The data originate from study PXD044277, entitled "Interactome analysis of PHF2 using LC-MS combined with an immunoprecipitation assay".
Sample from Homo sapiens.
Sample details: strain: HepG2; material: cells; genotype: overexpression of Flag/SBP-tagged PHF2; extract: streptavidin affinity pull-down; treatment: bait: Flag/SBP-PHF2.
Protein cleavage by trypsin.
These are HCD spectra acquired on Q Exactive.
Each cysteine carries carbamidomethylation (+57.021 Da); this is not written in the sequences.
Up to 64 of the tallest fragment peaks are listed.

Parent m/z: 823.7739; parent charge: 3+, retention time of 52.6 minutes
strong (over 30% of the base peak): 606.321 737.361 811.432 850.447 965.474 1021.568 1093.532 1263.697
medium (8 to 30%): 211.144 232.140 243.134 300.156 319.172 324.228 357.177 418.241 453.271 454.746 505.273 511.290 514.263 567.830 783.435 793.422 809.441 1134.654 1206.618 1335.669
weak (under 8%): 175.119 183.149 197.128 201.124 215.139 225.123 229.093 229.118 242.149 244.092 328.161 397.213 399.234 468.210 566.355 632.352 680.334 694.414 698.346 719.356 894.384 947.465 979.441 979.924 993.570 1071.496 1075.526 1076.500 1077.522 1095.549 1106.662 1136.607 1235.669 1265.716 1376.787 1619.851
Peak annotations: 175.119 y1 +R; 232.140 y2 +G; 319.172 y3 +S; 418.241 y4 +V; 505.273 y5 +S; 606.321 y6 +T; 737.361 y7 +M; 850.447 y8 +I; 965.474 y9 +D; 1093.532 y10 +Q; 1206.618 y11 +L; 1335.669 y12 +E; 243.134 b2 +[Formyl]-TL; 399.234 b3 +R; 514.263 b4 +D; 698.346 b6 +PS; 811.432 b7 +L; 454.746 b8^2 +P; 1021.568 b9 +L; 511.290 b9^2; 1134.654 b10 +L; 567.830 b10^2; 1263.697 b11 +E; 632.352 b11^2; 1376.787 b12 +L; 719.356 y7-18; 947.465 y9-18; 1075.526 y10-18; 1076.500 y10-17; 225.123 b2-18; 680.334 b6-18; 793.422 b7-18; 397.213 b7-18^2; 215.139 a2; 783.435 a7; 993.570 a9; 1106.662 a10; 183.149 int(LP-28); 201.124 int(SL); 211.144 int(LP); 229.118 int(DI); 242.149 int(LQ); 244.092 int(QD); 324.228 int(LPL); 357.177 int(LQD); 453.271 int(PLLE); 566.355 int(PLLEL); 694.414 int(PLLELQ)
Ranking:
1. [Formyl]-TLRDPSLPLLELQDIMTSVSGR (0.85)
PTMs: formylation on the N-terminus
Chemical formula: C106H181N29O36S
Monoisotopic mass: 2468.2945 Da
Mass error: +2.2 ppm
Explained intensity: 89%
Neutral mass: 2468.300 Da
Residues whose order the peaks leave open: T1-L2, P5-S6